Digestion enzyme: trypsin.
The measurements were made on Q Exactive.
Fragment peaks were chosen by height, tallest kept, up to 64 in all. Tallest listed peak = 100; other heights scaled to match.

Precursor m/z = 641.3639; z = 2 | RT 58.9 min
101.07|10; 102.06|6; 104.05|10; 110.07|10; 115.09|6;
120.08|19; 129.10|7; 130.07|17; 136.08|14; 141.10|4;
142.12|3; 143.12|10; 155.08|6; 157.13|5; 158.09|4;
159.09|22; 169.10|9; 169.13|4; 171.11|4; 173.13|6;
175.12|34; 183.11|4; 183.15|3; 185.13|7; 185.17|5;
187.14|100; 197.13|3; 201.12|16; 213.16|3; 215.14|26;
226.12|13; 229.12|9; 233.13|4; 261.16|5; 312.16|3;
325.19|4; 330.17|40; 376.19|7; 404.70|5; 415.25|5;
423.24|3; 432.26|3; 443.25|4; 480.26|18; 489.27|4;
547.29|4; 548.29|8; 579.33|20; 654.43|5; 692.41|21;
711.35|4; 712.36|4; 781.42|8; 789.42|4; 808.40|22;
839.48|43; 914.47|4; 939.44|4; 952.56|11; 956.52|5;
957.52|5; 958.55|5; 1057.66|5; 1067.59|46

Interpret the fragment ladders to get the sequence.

A precursor at m/z 641.3639 with charge 2+ means a neutral mass of 1280.713 Da.

y series (read from the C-terminus; start 19.018, water plus a proton):
y1 175.12: +156.10 = R
y3 423.24: +248.12 = a gap consistent with F + T
y4 480.26: +57.02 = G
y5 579.33: +99.07 = V
y6 692.41: +113.08 = L/I
y7 839.48: +147.07 = F
y8 952.56: +113.08 = L/I
y9 1067.59: +115.03 = D
Remaining mass between the last y ion and MH+: 214.13 = a gap consistent with L/I + T

Start at 1.007 (a proton) and follow the b series from the N-terminus:
b2 215.14: +214.13 = a gap consistent with L/I + T
b3 330.17: +115.03 = D
b4 443.25: +113.08 = L/I

From these steps alone: [214.13 Da]DLFLVG[248.12 Da]R. L is written for L/I.

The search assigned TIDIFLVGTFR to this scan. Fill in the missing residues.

214.13: TI, 214.132 by calculation
248.12: TF, 248.116 by calculation
Calculated mass 1280.713 Da; observed 1280.713 Da.

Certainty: 99%
Interpreted peaks: 120.08 Imm-F; 158.09 y1-NH3+; 175.12 y1+; 185.17 int(LV-CO); 187.14 a2+; 197.13 b2-H2O+; 201.12 int(ID-CO); 213.16 int(LV); 215.14 b2+; 229.12 int(ID); 261.16 int(IF); 312.16 b3-H2O+; 330.17 b3+; 376.19 int(DIF); 415.25 a4+; 423.24 y3+; 443.25 b4+; 480.26 y4+; 489.27 int(IDIF); 579.33 y5+; 692.41 y6+; 839.48 y7+; 952.56 y8+; 1067.59 y9+